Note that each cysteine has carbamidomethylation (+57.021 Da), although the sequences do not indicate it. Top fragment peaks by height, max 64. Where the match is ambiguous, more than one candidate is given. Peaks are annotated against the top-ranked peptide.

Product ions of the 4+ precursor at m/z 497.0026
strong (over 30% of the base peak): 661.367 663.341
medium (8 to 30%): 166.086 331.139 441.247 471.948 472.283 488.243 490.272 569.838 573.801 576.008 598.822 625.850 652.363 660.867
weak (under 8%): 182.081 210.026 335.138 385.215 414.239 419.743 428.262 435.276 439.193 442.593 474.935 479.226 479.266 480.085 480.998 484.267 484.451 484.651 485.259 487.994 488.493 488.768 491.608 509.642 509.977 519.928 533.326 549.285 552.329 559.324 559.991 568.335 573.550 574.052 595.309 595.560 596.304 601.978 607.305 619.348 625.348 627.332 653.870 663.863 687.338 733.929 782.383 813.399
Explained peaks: none
Assignment: no peptide assigned
Measured neutral mass: 1983.981 Da

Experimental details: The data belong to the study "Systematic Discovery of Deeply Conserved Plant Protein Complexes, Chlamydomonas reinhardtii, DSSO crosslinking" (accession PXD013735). The material is from Chlamydomonas reinhardtii. Co-fractionation and crosslinking mass spectrometry to discover conserved protein complexes in Chlamydomonas reinhardtii. A native cell extract was separated by size exclusion chromatography. Each fraction was crosslinked with DSSO and digested with trypsin or chymotrypsin, and each digest was run twice. Sample conditions: run type: fraction series; strain: UTEX 90; material: whole-cell native extract; treatment: DSSO crosslinking (0.5 mM, 1 hour); extract: size exclusion chromatography fraction of native extract; fraction: SEC fraction 6. The peptides come from proteins digested with chymotrypsin. Mass spectrometer Orbitrap Fusion Lumos, fragmentation CID.